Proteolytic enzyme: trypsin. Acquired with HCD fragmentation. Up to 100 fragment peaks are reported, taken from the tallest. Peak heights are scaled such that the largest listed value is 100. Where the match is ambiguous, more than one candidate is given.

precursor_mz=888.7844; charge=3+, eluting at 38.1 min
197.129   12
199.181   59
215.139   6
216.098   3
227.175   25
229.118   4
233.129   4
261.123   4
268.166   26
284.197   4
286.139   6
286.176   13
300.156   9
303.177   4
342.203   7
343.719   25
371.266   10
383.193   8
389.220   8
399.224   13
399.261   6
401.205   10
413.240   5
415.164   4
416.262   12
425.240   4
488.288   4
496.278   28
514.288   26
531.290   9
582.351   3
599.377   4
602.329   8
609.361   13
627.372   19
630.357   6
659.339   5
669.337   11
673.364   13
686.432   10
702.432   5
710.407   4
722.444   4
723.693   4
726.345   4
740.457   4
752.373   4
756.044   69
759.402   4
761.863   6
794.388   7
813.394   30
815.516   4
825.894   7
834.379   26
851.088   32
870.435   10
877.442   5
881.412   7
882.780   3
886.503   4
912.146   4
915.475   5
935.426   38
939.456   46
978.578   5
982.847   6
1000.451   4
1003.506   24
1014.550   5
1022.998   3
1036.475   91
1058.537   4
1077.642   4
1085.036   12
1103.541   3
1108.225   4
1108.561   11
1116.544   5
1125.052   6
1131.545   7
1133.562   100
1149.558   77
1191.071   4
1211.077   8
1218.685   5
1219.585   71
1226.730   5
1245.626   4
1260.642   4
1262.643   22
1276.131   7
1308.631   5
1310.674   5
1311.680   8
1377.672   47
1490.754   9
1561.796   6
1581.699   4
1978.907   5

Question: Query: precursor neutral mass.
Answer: From (m/z − 1.00728) × 3 we get 2663.331 Da.

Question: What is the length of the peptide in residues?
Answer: The peptide is 22 residues long.

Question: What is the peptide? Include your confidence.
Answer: IIGDPYKVQQAC(cam)EMVMDILRER
Certainty: 99%
Alternatives: none

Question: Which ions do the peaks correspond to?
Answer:
* 1133.562 = y18++
* 1219.585 = y20++
* 199.181 = a2+
* 939.456 = y15++
* 851.088 = y21+++
* 813.394 = y20+++
* 496.278 = b5+
* 227.175 = b2+
* 343.719 = y5++
* 1003.506 = y16++
* 399.224 = b4+
* 1085.036 = y17++
* 686.432 = y5+
* 389.220 = internal-PYK
* 1211.077 = y20-NH3++
* 383.193 = internal-IGDP
* 342.203 = internal-DIL
* 1276.131 = y21++
* 881.412 = y14-NH3++
* 825.894 = y13++
* 794.388 = y19+++
* 286.139 = internal-IGD
* 761.863 = y12++
* 1125.052 = y18-NH3++
* 659.339 = b6+
* 915.475 = y7-NH3+
* 1978.907 = b17+
* 1245.626 = b21++
* 886.503 = b8+
* 1191.071 = y19++
* 726.345 = y11++
* 488.288 = internal-PYKV
* 284.197 = b3+
* 882.780 = precursor-H2O+++